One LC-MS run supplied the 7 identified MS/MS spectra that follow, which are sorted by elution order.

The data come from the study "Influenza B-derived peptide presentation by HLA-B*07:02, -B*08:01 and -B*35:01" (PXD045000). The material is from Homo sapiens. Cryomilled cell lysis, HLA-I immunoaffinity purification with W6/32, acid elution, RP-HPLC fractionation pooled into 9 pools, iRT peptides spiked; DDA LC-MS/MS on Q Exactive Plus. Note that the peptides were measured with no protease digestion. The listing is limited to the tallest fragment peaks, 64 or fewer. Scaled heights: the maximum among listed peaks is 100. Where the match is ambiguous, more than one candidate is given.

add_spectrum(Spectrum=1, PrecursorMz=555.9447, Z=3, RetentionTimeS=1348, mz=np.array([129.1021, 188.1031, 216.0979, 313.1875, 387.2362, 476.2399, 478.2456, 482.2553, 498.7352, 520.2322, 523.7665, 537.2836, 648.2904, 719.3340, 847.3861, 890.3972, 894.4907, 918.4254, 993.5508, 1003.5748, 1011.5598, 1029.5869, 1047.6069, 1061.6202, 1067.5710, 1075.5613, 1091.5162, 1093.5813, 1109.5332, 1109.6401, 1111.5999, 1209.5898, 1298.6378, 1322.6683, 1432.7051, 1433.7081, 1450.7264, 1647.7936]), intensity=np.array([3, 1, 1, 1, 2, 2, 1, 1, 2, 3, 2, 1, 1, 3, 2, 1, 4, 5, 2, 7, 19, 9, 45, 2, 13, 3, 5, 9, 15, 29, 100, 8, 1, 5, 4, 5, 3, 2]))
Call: NTQIYKAQAQTDRE
Confidence: 0.90
Species: Homo sapiens
Fragment annotation:
| m/z | ion |
|---|---|
| 1209.5898 | y10+ |
| 918.4254 | y8+ |
| 1322.6683 | y11+ |
| 1433.7081 | y12-NH3+ |
| 1432.7051 | y12-H2O+ |
| 1450.7264 | y12+ |
| 719.3340 | y6+ |
| 520.2322 | y4+ |
| 523.7665 | y9++ |
| 847.3861 | y7+ |
| 188.1031 | a2+ |
| 216.0979 | b2+ |
| 648.2904 | y5+ |

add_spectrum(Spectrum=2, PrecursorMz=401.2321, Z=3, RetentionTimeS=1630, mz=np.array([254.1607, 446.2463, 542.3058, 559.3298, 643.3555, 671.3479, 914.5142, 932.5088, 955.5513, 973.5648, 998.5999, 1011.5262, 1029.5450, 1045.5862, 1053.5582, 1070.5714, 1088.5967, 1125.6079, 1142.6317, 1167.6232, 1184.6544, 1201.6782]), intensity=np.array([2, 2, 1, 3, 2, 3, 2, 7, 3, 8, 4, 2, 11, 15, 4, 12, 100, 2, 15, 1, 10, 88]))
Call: RPFLERRDL
Confidence: 0.99
Species: Homo sapiens
Fragment annotation:
| m/z | ion |
|---|---|
| 1201.6782 | precursor+ |
| 1045.5862 | y8+ |
| 1070.5714 | b8+ |
| 1053.5582 | b8-NH3+ |
| 955.5513 | b7+ |
| 559.3298 | y4+ |
| 671.3479 | y5-NH3+ |
| 643.3555 | b5+ |
| 254.1607 | b2+ |
| 542.3058 | y4-NH3+ |

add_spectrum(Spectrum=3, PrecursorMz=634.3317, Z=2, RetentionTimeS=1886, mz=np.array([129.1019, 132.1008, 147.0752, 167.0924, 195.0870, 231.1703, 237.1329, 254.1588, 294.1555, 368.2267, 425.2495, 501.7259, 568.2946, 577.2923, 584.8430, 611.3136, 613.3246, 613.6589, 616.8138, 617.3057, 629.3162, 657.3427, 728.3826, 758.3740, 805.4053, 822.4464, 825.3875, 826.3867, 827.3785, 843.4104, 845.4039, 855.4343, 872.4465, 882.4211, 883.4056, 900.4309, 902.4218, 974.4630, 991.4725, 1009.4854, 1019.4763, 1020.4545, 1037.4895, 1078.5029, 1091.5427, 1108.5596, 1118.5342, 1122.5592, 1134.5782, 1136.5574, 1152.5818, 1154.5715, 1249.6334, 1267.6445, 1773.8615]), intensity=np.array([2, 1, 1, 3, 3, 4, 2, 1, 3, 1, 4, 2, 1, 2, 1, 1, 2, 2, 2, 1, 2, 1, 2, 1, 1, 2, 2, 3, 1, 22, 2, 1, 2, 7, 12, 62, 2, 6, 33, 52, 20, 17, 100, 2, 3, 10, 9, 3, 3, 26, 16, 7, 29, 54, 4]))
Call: QPRGAFADGHVL
Confidence: 0.99
Species: Homo sapiens
Fragment annotation:
| m/z | ion |
|---|---|
| 1037.4895 | b10+ |
| 900.4309 | b9+ |
| 1267.6445 | precursor+ |
| 1136.5574 | b11+ |
| 843.4104 | b8+ |
| 1019.4763 | b10-H2O+ |
| 1020.4545 | b10-NH3+ |
| 883.4056 | b9-NH3+ |
| 1108.5596 | a11+ |
| 882.4211 | b9-H2O+ |
| 425.2495 | y4+ |
| 231.1703 | y2+ |
| 826.3867 | b8-NH3+ |
| 195.0870 | GH internal |
| 1122.5592 | y11-NH3+ |
| 294.1555 | GHV internal |
| 167.0924 | GH-CO internal |
| 728.3826 | b7+ |
| 237.1329 | HV internal |
| 368.2267 | y3+ |
| 254.1588 | PR internal |
| 132.1008 | y1+ |
| 611.3136 | y6+ |
| 657.3427 | b6+ |

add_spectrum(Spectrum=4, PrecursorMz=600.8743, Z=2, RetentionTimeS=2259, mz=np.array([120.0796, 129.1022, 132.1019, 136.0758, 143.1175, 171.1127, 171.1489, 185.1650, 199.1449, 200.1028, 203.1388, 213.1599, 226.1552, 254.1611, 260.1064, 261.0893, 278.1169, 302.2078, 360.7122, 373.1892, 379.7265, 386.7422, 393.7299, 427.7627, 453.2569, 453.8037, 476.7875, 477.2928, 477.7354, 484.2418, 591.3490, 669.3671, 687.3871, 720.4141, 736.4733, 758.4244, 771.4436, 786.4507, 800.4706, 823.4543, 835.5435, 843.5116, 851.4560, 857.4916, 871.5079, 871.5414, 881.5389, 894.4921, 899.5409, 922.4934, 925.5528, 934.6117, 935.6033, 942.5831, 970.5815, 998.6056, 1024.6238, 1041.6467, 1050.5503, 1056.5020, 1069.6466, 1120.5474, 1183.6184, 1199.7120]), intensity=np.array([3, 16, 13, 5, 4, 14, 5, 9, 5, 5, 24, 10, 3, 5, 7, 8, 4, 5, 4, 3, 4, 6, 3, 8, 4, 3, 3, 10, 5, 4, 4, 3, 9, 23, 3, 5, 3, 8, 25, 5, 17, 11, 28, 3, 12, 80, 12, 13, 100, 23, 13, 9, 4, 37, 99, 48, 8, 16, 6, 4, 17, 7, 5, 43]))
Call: KPM(ox)KSVLVVAL
Confidence: 0.99
Species: Homo sapiens
Fragment annotation:
| m/z | ion |
|---|---|
| 899.5409 | b8+ |
| 871.5414 | a8+ |
| 998.6056 | b9+ |
| 800.4706 | b7+ |
| 203.1388 | y2+ |
| 835.5435 | b8-CH4SO+ |
| 1069.6466 | b10+ |
| 1041.6467 | a10+ |
| 132.1019 | y1+ |
| 687.3871 | b6+ |
| 934.6117 | b9-CH4SO+ |
| 302.2078 | y3+ |
| 373.1892 | b3+ |
| 736.4733 | b7-CH4SO+ |
| 226.1552 | b2+ |
Probable co-eluting peptide: APRQPGLMAQM [z=2] - y2+ 278.1169, b4+ 453.2569, b7+ 720.4141, b8+ 851.4560, b9+ 922.4934, b10+ 1050.5503

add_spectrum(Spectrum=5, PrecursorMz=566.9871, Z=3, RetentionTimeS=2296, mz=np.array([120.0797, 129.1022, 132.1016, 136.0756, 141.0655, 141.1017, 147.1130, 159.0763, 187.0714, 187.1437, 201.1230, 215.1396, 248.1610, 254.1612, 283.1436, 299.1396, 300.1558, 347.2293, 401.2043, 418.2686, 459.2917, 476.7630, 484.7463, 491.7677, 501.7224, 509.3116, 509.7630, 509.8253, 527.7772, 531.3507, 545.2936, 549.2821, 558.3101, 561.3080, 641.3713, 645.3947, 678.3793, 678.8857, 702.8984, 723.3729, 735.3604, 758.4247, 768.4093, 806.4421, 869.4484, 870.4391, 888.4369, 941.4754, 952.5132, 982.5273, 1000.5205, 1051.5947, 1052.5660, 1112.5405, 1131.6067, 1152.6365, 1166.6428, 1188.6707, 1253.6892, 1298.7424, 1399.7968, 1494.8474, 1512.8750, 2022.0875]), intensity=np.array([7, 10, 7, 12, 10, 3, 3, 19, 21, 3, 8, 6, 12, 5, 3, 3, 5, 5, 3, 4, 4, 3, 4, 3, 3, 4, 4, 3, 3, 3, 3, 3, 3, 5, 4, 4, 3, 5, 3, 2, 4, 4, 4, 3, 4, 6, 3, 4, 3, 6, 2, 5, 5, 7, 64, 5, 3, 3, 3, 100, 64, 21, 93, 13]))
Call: GELTPRTGEINIAVTK
Confidence: 0.99
Species: Homo sapiens
Fragment annotation:
| m/z | ion |
|---|---|
| 1298.7424 | y12+ |
| 1512.8750 | y14+ |
| 1399.7968 | y13+ |
| 187.0714 | b2+ |
| 159.0763 | a2+ |
| 248.1610 | y2+ |
| 129.1022 | y1-H2O+ |
| 201.1230 | y4-NH3++ |
| 215.1396 | LT internal |
| 347.2293 | y3+ |
| 254.1612 | PR internal |
| 300.1558 | b3+ |
| 561.3080 | precursor-NH3+++ |
| 645.3947 | y6+ |
| 418.2686 | y4+ |
| 941.4754 | b9+ |
| 768.4093 | b15-NH3++ |
| 147.1130 | y1+ |
| 187.1437 | LT-CO internal |
| 531.3507 | y5+ |
| 527.7772 | b10++ |
| 401.2043 | b4+ |

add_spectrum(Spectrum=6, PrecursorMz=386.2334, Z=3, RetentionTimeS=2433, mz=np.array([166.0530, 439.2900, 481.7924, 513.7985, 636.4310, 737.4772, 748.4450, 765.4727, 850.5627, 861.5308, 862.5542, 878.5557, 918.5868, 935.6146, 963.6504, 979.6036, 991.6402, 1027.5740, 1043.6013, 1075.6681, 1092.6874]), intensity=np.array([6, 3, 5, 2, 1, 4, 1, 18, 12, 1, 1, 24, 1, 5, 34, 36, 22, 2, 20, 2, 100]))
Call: IPRLREILM(ox)
Confidence: 0.99
Species: Homo sapiens
Fragment annotation:
| m/z | ion |
|---|---|
| 979.6036 | y8-CH4SO+ |
| 963.6504 | a8+ |
| 878.5557 | b7+ |
| 991.6402 | b8+ |
| 1043.6013 | y8+ |
| 765.4727 | b6+ |
| 850.5627 | a7+ |
| 166.0530 | y1+ |
| 737.4772 | a6+ |
| 861.5308 | b7-NH3+ |
| 748.4450 | b6-NH3+ |
| 636.4310 | b5+ |

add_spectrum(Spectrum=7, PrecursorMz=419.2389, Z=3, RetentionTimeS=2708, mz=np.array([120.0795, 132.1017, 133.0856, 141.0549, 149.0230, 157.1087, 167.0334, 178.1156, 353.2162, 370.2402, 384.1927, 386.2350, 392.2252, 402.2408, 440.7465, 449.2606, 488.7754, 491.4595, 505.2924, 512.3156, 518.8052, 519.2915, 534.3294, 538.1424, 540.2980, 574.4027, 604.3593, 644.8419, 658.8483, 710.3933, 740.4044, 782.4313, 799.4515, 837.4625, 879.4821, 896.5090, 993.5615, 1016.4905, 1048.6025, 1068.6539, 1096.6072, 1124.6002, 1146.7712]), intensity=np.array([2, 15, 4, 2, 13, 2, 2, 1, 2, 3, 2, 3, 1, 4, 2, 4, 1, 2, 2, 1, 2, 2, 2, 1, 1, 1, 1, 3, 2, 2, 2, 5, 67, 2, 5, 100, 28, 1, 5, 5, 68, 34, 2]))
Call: RPIRFEPPML
Confidence: 0.90
Species: Homo sapiens
Fragment annotation:
| m/z | ion |
|---|---|
| 896.5090 | b7+ |
| 1096.6072 | a9+ |
| 799.4515 | b6+ |
| 1124.6002 | b9+ |
| 993.5615 | b8+ |
| 132.1017 | y1+ |
| 782.4313 | b6-NH3+ |
| 879.4821 | b7-NH3+ |
| 120.0795 | immonium F |
| 740.4044 | PIRFEP internal |
| 488.7754 | b8-NH3++ |